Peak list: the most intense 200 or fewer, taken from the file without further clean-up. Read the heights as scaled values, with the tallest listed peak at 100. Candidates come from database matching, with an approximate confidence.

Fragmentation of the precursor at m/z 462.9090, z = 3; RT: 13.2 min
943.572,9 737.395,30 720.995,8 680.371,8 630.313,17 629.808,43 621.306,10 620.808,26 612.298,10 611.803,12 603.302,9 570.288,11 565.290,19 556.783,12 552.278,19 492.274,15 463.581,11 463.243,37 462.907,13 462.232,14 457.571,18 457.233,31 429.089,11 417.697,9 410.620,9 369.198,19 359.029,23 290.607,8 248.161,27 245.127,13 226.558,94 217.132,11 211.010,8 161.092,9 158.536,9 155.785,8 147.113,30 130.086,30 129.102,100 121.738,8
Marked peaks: 147.11 -> y1, 248.16 -> y2, 492.27 -> y4, 565.29 -> y10++, 629.81 -> y11++, 570.29 -> b10++, 620.81 -> b11++, 129.10 -> y1-H2O, 130.09 -> y1-NH3, 556.78 -> y10-NH3++, 611.80 -> b11-H2O++, 457.23 -> p-NH3+++, 462.91 -> p+++, 457.57 -> p-NH3+++ isotope, 621.31 -> b11++ isotope, 630.31 -> y11++ isotope
Best hit: KEEGGRHTPFTK
Conf.: probable
Close rivals: -
Modified residues: none
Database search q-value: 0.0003
Species: Fervidobacterium changbaicum
Measured neutral mass: 1385.705 Da

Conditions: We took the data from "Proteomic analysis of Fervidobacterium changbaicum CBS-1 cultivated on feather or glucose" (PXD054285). The sample analysed here came from Fervidobacterium changbaicum. Sample conditions: strain: CBS-1; genome: CP026721. Peptides were generated by digestion with trypsin. The measurements were made on Orbitrap Exploris 480.